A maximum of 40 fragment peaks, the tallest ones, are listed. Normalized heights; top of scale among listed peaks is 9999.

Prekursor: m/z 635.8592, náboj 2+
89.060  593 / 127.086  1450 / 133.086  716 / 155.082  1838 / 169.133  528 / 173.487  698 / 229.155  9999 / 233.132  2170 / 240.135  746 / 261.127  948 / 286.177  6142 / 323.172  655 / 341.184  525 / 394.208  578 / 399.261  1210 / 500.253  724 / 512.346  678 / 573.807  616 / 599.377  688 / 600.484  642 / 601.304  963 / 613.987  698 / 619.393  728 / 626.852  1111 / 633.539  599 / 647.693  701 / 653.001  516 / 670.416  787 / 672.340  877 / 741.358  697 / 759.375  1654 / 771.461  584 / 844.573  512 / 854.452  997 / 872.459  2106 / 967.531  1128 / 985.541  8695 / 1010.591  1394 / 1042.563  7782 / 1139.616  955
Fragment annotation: 229.155 [y(2) +PL], 286.177 [y(3) +G], 399.261 [y(4) +L], 512.346 [y(5) +L], 599.377 [y(6) +S], 670.416 [y(7) +A], 771.461 [y(8) +T], 1010.591 [y(11) +PAA], 261.127 [b(2) +M(ox)L], 500.253 [b(5) +PAA], 601.304 [b(6) +T], 672.340 [b(7) +A], 759.375 [b(8) +S], 872.459 [b(9) +L], 985.541 [b(10) +L], 1042.563 [b(11) +G], 1139.616 [b(12) +P], 741.358 [b(8)-H2O], 854.452 [b(9)-H2O], 967.531 [b(10)-H2O], 233.132 [a(2)], 626.852 [parent-H2O^2], 127.086 [int. GP-CO], 155.082 [int. GP], 240.135 [int. PAA], 341.184 [int. PAAT]
Likeliest peptide: M(ox)LPAATASLLGPL [confident, 99%]
Modifications: oxidation on M1; Error: +2.8 ppm; Bond coverage: 9 of 12; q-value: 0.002; Protein match: Procollagen C-endopeptidase enhancer 1 (PCOLCE, Q15113); Residues: 1-13; Protein's organism: Homo sapiens

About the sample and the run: This sample is of Homo sapiens origin. Recorded for this sample: run type: fraction series; strain: SK-N-MC expressing HLA-A*02:01; material: cells; health: Ewing sarcoma; treatment: untreated; extract: HLA class I peptides (bb7.2 immunoprecipitation); fraction: 9. Sample preparation did not include digestion with a protease. The measurements were made on Orbitrap Fusion.